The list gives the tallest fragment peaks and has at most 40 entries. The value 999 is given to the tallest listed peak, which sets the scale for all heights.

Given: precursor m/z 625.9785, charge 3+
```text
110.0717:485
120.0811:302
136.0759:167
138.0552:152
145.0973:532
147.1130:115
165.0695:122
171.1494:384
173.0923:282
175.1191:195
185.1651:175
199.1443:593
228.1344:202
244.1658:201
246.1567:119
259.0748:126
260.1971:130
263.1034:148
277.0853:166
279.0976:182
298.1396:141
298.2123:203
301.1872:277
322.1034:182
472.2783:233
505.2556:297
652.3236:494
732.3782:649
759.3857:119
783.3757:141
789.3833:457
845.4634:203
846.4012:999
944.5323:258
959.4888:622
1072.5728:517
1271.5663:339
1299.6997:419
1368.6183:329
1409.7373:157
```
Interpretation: TAM[+15.9949]EQGGILLGHFAVC[+57.0215]R (99%)
Molecular formula: C80H130N24O24S2
Monoisotopic mass: 1874.9131 Da
Mass error: +0.3 ppm
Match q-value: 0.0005
Observed mass: 1874.914 Da
Residues the ladder does not order: T1-A2, M3-Q5, G6-I8, A14-C16
Marked peaks:
```text
110.0717:485 = immonium H
120.0811:302 = immonium F
136.0759:167 = ?
138.0552:152 = ?
145.0973:532 = a2+
147.1130:115 = ?
165.0695:122 = ?
171.1494:384 = ?
173.0923:282 = b2+
175.1191:195 = y1+
185.1651:175 = ?
199.1443:593 = ?
228.1344:202 = internal GGI
244.1658:201 = ?
246.1567:119 = ?
259.0748:126 = internal M[+15.9949]E-H2O
260.1971:130 = ?
263.1034:148 = ?
277.0853:166 = internal M[+15.9949]E
279.0976:182 = ?
298.1396:141 = ?
298.2123:203 = ?
301.1872:277 = ?
322.1034:182 = ?
472.2783:233 = ?
505.2556:297 = y4+
652.3236:494 = y5+
732.3782:649 = ?
759.3857:119 = ?
783.3757:141 = ?
789.3833:457 = y6+
845.4634:203 = ?
846.4012:999 = y7+
944.5323:258 = ?
959.4888:622 = y8+
1072.5728:517 = y9+
1271.5663:339 = ?
1299.6997:419 = y12+
1368.6183:329 = ?
1409.7373:157 = ?
```

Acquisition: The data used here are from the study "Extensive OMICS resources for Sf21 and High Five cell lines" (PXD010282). Species in the dataset: Spodoptera frugiperda and Trichoplusia ni. Sample conditions: strain: Sf21; material: cells; extract: tryptic peptides, high pH reversed-phase prefractionated; method: MaxQuant Andromeda peak list, HCD FTMS. Proteins were digested with trypsin. These are deconvoluted peaks, so an ion of higher charge, the precursor included, can appear at its 1+ m/z.